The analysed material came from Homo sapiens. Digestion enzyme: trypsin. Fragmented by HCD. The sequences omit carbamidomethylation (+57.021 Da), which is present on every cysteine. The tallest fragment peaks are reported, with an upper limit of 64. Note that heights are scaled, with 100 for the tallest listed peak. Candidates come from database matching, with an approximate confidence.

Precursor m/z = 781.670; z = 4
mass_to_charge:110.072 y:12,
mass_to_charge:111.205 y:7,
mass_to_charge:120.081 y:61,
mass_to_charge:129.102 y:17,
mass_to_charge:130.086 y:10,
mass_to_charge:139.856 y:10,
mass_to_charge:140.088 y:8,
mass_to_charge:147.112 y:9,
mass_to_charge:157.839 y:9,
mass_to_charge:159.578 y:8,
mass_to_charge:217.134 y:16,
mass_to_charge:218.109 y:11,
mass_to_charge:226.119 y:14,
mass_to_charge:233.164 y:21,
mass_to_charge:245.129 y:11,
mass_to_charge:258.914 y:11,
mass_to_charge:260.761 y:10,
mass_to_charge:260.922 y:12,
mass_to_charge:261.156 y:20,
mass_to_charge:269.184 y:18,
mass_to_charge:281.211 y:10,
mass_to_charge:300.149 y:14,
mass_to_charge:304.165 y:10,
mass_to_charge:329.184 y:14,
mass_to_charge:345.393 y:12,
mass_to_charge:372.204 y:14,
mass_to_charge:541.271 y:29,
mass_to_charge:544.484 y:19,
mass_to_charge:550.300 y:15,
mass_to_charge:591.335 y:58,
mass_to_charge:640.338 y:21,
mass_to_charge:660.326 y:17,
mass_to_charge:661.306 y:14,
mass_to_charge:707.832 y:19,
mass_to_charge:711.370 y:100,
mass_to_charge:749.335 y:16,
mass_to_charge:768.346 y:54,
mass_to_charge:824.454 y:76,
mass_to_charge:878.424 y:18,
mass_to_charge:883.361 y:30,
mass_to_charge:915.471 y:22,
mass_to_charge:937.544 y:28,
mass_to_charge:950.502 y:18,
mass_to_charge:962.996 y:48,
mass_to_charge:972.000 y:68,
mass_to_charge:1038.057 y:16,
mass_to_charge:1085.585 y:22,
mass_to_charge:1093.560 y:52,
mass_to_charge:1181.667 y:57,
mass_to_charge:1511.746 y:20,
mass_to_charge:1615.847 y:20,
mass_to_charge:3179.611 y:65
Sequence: [Carbamyl]-LLLHHANIESANKDELTPFLLAVHEQK 0.90
Modifications: carbamylation on the N-terminus
Molecular formula: C140H223N39O42
Monoisotopic mass: 3122.6513 Da
Explained intensity: 50%
Species: Homo sapiens
Observed mass: 3122.651 Da
Matched peaks:
ion	m/z
y1+	147.112
y4+	541.271
y5+	640.338
y6+	711.370
y7+	824.454
y8+	937.544
y10+	1181.667
y10++	591.335
b17++	972.000
b25+++	950.502
y1-NH3+	130.086
b17-H2O++	962.996
a1+	129.102
internal PF-CO	217.134
internal PF	245.129
imm(H)	110.072
imm(F)	120.081